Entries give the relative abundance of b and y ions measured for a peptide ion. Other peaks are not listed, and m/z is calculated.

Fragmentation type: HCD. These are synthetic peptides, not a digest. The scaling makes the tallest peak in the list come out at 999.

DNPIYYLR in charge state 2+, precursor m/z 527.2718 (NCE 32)
```text
824.4665 (546) = y6
727.4138 (285) = y5
614.3297 (999) = y4
603.2773 (2) = b5
469.7584 (3) = y7++
451.2664 (210) = y3
440.2140 (24) = b4
412.7369 (596) = y6++
364.2105 (4) = y5++
327.1299 (85) = b3
307.6685 (5) = y4++
288.2030 (55) = y2
230.0771 (270) = b2
175.1190 (90) = y1
```

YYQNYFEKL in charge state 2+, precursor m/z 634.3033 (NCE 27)
```text
1136.5048 (10) = b8
1104.5360 (375) = y8
1008.4098 (52) = b7
941.4727 (999) = y7
879.3672 (31) = b6
813.4141 (561) = y6
732.2988 (102) = b5
699.3712 (215) = y5
569.2354 (126) = b4
568.7560 (7) = b8++
552.7717 (140) = y8++
536.3079 (330) = y4
471.2400 (91) = y7++
455.1925 (153) = b3
389.2395 (206) = y3
327.1339 (457) = b2
260.1969 (480) = y2
132.1019 (58) = y1
```

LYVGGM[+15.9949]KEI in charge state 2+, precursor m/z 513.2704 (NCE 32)
```text
912.4495 (235) = y8
894.4390 (71) = b8
749.3862 (999) = y7
650.3178 (837) = y6
593.2963 (172) = y5
536.2748 (93) = y4
389.2395 (236) = y3
375.1967 (137) = y7++
277.1547 (900) = b2
132.1019 (152) = y1
```

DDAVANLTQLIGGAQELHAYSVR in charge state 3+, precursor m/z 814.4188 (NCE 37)
```text
1641.8707 (18) = y15
1513.8121 (110) = y14
1400.7281 (327) = y13
1287.6440 (884) = y12
1230.6226 (210) = y11
1173.6011 (96) = y10
1102.5640 (138) = y9
974.5054 (181) = y8
871.9628 (15) = y16++
845.4628 (238) = y7
757.4097 (84) = y14++
732.3787 (367) = y6
700.8677 (171) = y13++
699.3308 (56) = b7
644.3256 (260) = y12++
615.8149 (69) = y11++
595.3198 (281) = y5
587.3042 (17) = y10++
586.2467 (21) = b6
524.2827 (183) = y4
472.2038 (45) = b5
401.1667 (166) = b4
366.6930 (19) = y6++
361.2194 (137) = y3
302.0983 (999) = b3
274.1874 (47) = y2
231.0612 (638) = b2
175.1190 (157) = y1
```

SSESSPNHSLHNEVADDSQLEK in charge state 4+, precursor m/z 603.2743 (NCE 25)
```text
1133.5321 (14) = y10
1053.9879 (14) = y19++
1010.4720 (17) = y18++
1004.4895 (85) = y9
966.9559 (32) = y17++
918.4296 (9) = y16++
905.4211 (245) = y8
903.8799 (28) = b17++
861.4081 (20) = y15++
846.3665 (19) = b16++
834.3840 (160) = y7
792.8787 (25) = y14++
788.8530 (24) = b15++
775.0193 (277) = y21+++
753.3344 (51) = b14++
746.0086 (999) = y20+++
719.3570 (72) = y6
703.8002 (97) = b13++
702.9944 (490) = y19+++
692.8206 (31) = y12++
673.9837 (135) = y18+++
644.9731 (94) = y17+++
624.2911 (12) = y11++
612.6221 (14) = y16+++
582.2574 (13) = b11++
574.6078 (16) = y15+++
564.5800 (11) = b16+++
517.2980 (13) = y4
502.5587 (64) = b14+++
469.5359 (117) = b13+++
453.2142 (19) = y8++
426.5217 (9) = b12+++
417.6956 (18) = y7++
389.2395 (25) = y3
304.1139 (44) = b3
276.1554 (36) = y2
175.0713 (340) = b2
147.1128 (61) = y1
```

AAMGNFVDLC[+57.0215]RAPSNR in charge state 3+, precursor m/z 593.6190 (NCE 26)
```text
854.4063 (57) = y15++
818.8878 (598) = y14++
753.3676 (999) = y13++
745.8476 (26) = b14++
724.8568 (252) = y12++
667.8353 (277) = y11++
594.3011 (812) = y10++
544.7669 (148) = y9++
544.2838 (14) = y5
487.2534 (82) = y8++
473.2467 (17) = y4
331.1435 (12) = b4
274.1220 (14) = b3
175.1190 (12) = y1
143.0815 (84) = b2
```

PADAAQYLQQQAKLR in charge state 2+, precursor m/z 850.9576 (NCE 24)
```text
1526.7961 (233) = b14
1417.7910 (76) = y12
1413.7122 (122) = b13
1346.7539 (318) = y11
1285.6172 (102) = b12
1275.7168 (597) = y10
1214.5801 (148) = b11
1147.6582 (999) = y9
1086.5215 (124) = b10
984.5949 (921) = y8
958.4629 (247) = b9
871.5108 (836) = y7
830.4043 (379) = b8
802.4312 (345) = y14++
766.9126 (437) = y13++
743.4523 (576) = y6
717.3203 (467) = b7
709.3992 (989) = y12++
673.8806 (199) = y11++
638.3621 (103) = y10++
615.3937 (272) = y5
554.2569 (538) = b6
487.3351 (235) = y4
426.1983 (382) = b5
416.2980 (268) = y3
355.1612 (565) = b4
288.2030 (280) = y2
284.1241 (592) = b3
175.1190 (478) = y1
169.0972 (43) = b2
```

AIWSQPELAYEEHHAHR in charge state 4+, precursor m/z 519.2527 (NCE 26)
```text
1149.5184 (11) = y9
1078.4813 (15) = y8
925.4778 (11) = b8
915.4180 (22) = y7
852.3979 (193) = y14++
812.3937 (39) = b7
808.8818 (68) = y13++
786.3754 (25) = y6
744.8525 (999) = y12++
696.3262 (82) = y11++
683.3511 (17) = b6
657.3328 (44) = y5
631.8049 (557) = y10++
630.6274 (89) = y15+++
586.2984 (81) = b5
575.2629 (484) = y9++
539.7443 (314) = y8++
539.5903 (17) = y13+++
520.2739 (142) = y4
496.9041 (364) = y12+++
458.2126 (60) = y7++
421.5390 (22) = y10+++
393.6913 (40) = y6++
383.8443 (29) = y9+++
383.2150 (63) = y3
371.2078 (47) = b3
360.1653 (27) = y8+++
329.1700 (32) = y5++
312.1779 (30) = y2
260.6406 (9) = y4++
185.1284 (204) = b2
175.1190 (36) = y1
```

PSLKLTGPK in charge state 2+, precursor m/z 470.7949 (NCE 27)
```text
843.5298 (999) = y8
794.4771 (14) = b8
756.4978 (679) = y7
697.4243 (90) = b7
643.4138 (464) = y6
640.4028 (50) = b6
539.3552 (38) = b5
515.3188 (292) = y5
426.2711 (71) = b4
422.2686 (624) = y8++
402.2347 (151) = y4
397.7422 (38) = b8++
378.7525 (99) = y7++
322.2105 (34) = y6++
301.1870 (114) = y3
298.1761 (87) = b3
244.1656 (96) = y2
185.0921 (401) = b2
147.1128 (37) = y1
```

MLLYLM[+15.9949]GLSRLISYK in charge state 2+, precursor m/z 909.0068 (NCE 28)
```text
1670.9009 (123) = b14
1572.8818 (60) = y13
1507.8375 (171) = b13
1459.7977 (134) = y12
1420.8054 (486) = b12
1307.7214 (127) = b11
1296.7344 (166) = y11
1183.6504 (361) = y10
1036.6150 (426) = y9
866.5094 (157) = y7
786.9445 (263) = y13++
781.3987 (79) = b6
779.4774 (71) = y6
754.4224 (67) = b13++
730.4025 (337) = y12++
654.3643 (92) = b11++
648.8708 (68) = y11++
634.3633 (81) = b5
623.3763 (66) = y5
597.8223 (203) = b10++
521.2792 (235) = b4
510.2922 (199) = y4
397.2082 (999) = y3
358.2159 (378) = b3
310.1761 (366) = y2
245.1318 (446) = b2
147.1128 (250) = y1
```

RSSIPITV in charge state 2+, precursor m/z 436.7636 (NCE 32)
```text
755.4410 (90) = b7
654.3933 (551) = b6
629.3868 (4) = y6
541.3093 (67) = b5
444.2565 (999) = b4
429.2708 (14) = y4
378.2242 (26) = b7++
332.2180 (2) = y3
331.1725 (61) = b3
271.1583 (90) = b5++
244.1404 (5) = b2
222.6319 (4) = b4++
219.1339 (484) = y2
118.0863 (175) = y1
```

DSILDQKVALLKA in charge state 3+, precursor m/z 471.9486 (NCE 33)
```text
985.6041 (103) = y9
870.5771 (57) = y8
742.5186 (133) = y7
649.9058 (54) = y12++
614.4236 (217) = y6
606.3897 (284) = y11++
549.8477 (999) = y10++
515.3552 (377) = y5
493.3057 (554) = y9++
444.3181 (173) = y4
435.7922 (262) = y8++
371.7629 (44) = y7++
331.2340 (278) = y3
316.1503 (141) = b3
218.1499 (889) = y2
203.0663 (546) = b2
```

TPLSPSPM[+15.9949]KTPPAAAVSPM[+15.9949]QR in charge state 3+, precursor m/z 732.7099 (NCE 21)
```text
1321.6820 (3) = b13
1140.5830 (9) = y11
1056.5394 (27) = b10
1043.5303 (11) = y10
999.5110 (5) = y19++
955.4918 (5) = b9
946.4775 (4) = y9
942.9689 (15) = y18++
899.4529 (46) = y17++
875.4404 (12) = y8
850.9266 (2) = y16++
825.4320 (9) = b17++
807.4105 (5) = y15++
804.4033 (12) = y7
781.9160 (32) = b16++
733.3661 (999) = y6
696.8632 (16) = b14++
661.3447 (21) = b13++
634.2977 (28) = y5
625.8261 (3) = b12++
621.3190 (5) = y12++
583.3086 (4) = b6
577.2997 (10) = b11++
570.7952 (109) = y11++
547.2657 (17) = y4
528.7733 (10) = b10++
438.2238 (3) = y8++
399.2238 (32) = b4
367.1867 (2) = y6++
317.6525 (2) = y5++
312.1918 (7) = b3
274.1365 (3) = y4++
199.1077 (6) = b2
175.1190 (2) = y1
```

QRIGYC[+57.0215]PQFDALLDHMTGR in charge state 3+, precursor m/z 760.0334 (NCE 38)
```text
1275.6150 (115) = y11
1265.5731 (112) = b10
1128.5466 (171) = y10
1013.5197 (211) = y9
1003.4778 (121) = b8
942.4825 (179) = y8
875.4193 (34) = b7
829.3985 (313) = y7
778.3665 (606) = b6
716.3145 (342) = y6
668.8088 (43) = b11++
633.2902 (41) = b10++
618.3358 (380) = b5
601.2875 (999) = y5
464.2286 (266) = y4
455.2725 (44) = b4
438.2133 (26) = b7++
415.2029 (88) = y7++
389.6869 (31) = b6++
333.1881 (152) = y3
301.1474 (159) = y5++
285.1670 (91) = b2
232.1404 (42) = y2
175.1190 (389) = y1
```